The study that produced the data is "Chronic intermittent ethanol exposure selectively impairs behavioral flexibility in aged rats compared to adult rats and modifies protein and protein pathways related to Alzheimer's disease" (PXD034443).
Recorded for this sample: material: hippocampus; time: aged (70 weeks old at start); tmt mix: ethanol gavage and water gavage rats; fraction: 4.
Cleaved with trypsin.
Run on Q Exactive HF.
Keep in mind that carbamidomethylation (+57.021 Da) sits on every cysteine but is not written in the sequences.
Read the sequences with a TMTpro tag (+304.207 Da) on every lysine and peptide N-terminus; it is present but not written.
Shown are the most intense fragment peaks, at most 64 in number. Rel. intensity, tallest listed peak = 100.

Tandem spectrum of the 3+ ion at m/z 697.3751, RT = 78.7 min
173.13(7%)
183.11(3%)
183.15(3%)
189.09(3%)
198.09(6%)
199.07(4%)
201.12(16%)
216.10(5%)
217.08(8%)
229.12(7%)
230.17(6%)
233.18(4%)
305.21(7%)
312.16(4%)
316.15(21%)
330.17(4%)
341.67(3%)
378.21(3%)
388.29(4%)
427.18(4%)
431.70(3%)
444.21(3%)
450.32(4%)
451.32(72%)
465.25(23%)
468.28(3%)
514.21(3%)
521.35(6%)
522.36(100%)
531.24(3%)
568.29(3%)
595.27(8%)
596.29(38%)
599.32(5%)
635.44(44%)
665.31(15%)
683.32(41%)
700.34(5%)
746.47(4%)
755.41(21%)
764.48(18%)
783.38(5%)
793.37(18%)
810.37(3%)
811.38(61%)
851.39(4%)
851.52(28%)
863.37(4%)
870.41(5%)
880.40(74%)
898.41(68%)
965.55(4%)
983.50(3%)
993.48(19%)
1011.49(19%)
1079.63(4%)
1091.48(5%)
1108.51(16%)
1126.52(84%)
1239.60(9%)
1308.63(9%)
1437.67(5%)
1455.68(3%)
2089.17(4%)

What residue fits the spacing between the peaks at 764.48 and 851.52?
The gap amounts to 87.04; the matching residue is serine (S) at residue mass 87.03.

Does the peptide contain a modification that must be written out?
No, nothing to report.

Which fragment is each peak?
173.13 [internal SL-CO] | 183.11 [internal SL-H2O] | 189.09 [internal SE-CO] | 198.09 [internal SQ-H2O] | 199.07 [internal SE-H2O] | 201.12 [internal SL] | 216.10 [internal SQ] | 217.08 [internal SE] | 229.12 [internal LD] | 305.21 [intact tag] | 312.16 [internal LSE-H2O] | 316.15 [internal SLD] | 330.17 [internal LSE] | 444.21 [internal QSLD] | 451.32 [y1] | 465.25 [b1] | 522.36 [y2] | 568.29 [a2] | 596.29 [b2] | 635.44 [y3] | 665.31 [b3-H2O] | 683.32 [b3] | 746.47 [y4-H2O] | 764.48 [y4] | 783.38 [a4] | 793.37 [b4-H2O] | 811.38 [b4] | 851.52 [y5] | 870.41 [a5] | 880.40 [b5-H2O] | 898.41 [b5] | 983.50 [a6] | 993.48 [b6-H2O] | 1011.49 [b6] | 1079.63 [y7] | 1108.51 [b7-H2O] | 1126.52 [b7] | 1239.60 [b8] | 1308.63 [b9-H2O] | 1437.67 [b10-H2O] | 1455.68 [b10]

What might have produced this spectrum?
{"CMSQSLDLSELAK": 0.99}

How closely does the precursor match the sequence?
The mass error is -0.5 ppm, as the calculated m/z is 697.3754.